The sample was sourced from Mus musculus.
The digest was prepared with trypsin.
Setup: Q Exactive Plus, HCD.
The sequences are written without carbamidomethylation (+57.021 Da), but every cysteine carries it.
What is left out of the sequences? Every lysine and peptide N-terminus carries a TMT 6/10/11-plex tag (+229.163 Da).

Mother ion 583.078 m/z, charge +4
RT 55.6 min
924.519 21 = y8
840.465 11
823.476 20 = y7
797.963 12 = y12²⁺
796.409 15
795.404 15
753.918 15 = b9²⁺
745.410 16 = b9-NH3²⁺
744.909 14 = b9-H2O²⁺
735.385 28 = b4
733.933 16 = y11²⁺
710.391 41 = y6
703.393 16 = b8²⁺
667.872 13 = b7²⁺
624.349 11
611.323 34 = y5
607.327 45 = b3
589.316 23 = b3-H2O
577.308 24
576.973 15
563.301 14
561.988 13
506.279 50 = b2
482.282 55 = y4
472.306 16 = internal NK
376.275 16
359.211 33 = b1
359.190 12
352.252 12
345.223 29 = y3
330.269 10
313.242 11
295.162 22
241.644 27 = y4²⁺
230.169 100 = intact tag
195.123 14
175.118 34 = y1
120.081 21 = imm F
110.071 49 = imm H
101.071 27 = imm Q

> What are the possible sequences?
#1 EFTQQNKATLVEHGIR	confident, 99%

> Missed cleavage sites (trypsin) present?
1, C-terminal to K7.